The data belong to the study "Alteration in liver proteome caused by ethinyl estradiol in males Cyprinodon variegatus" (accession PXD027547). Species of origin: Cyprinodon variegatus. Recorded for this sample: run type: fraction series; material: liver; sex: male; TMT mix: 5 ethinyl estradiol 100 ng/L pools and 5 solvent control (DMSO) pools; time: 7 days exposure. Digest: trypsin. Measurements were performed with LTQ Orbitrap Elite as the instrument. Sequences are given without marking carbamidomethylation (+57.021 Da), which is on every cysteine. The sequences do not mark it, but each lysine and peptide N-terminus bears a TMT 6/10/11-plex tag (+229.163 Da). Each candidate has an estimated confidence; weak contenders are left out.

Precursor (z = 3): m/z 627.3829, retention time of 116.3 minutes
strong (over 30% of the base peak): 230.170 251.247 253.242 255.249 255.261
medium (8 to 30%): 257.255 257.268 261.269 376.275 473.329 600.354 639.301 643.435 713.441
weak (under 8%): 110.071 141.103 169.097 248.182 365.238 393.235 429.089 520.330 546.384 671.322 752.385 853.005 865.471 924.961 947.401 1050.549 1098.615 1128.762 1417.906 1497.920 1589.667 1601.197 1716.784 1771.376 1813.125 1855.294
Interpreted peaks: 230.170 tag ion, 365.238 a1+, 376.275 y1+, 393.235 b1+, 473.329 y2+, 639.301 b3+, 752.385 b4+, 865.471 b5+, 1050.549 b7+
Best candidate: YMDILNAKPK
Certainty: 90%
Next best: none close
Mods: only the fixed ones; Elemental formula: C78[13C]12H149N16[15N]3O21S; Theoretical neutral mass: 1879.1210 Da; Precursor mass error: +3.1 ppm; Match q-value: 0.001; Species: Cyprinodon variegatus; Precursor neutral mass: 1879.127 Da